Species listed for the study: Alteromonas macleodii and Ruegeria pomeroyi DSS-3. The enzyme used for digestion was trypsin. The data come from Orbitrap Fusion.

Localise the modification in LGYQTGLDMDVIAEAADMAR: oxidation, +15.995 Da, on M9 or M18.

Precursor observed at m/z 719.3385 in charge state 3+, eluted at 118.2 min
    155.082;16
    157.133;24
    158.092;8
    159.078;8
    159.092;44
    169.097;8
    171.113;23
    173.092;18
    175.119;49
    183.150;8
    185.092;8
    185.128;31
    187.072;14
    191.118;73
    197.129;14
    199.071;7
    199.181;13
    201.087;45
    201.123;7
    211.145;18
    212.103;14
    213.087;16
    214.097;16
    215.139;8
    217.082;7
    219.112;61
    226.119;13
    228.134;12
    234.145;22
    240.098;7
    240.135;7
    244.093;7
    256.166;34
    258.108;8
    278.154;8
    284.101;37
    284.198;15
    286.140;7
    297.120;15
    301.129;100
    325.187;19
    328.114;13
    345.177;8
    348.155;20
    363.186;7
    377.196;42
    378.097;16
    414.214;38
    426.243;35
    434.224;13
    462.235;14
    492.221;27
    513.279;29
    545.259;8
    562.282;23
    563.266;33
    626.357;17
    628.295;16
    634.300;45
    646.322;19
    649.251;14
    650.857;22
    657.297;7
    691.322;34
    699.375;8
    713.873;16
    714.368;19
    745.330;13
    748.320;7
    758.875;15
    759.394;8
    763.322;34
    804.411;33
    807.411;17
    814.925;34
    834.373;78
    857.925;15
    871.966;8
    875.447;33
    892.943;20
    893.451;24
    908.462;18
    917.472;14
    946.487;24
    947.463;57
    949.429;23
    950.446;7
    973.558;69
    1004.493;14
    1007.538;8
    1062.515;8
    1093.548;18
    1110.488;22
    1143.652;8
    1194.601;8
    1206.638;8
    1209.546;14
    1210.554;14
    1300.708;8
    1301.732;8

What is seen for y6 at 634.300, y8 at 834.373 and y9 at 947.463 fits M9 and does not fit M18. site: M9 | peptide: LGYQTGLDM[Oxidation]DVIAEAADMAR.

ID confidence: 0.99
Explained peaks: y1 at 175.12; y3 at 377.20; y4 at 492.22; y5 at 563.27; y6 at 634.30; y8 at 834.37; y9 at 947.46; b2 at 171.11; b4 at 462.24; b10 at 1110.49; b11 at 1209.55; y1-NH3 at 158.09; y5-H2O at 545.26; y7-H2O at 745.33; internal-AAD at 258.11; internal-VIA at 284.20; internal-GLD at 286.14; internal-DM[Oxidation]D at 378.10; b11 isotope at 1210.55
Looks chimeric with: FAEADSEKALFAALEQAESK (3+), giving b2 at 219.11; y2 at 234.15; b3 at 348.16; y3 at 363.19; y4 at 434.22; y5 at 562.28; y6 at 691.32; y7 at 804.41; y8 at 875.45; y9 at 946.49; b9 at 949.43; b10 at 1062.52; y10 at 1093.55; y11 at 1206.64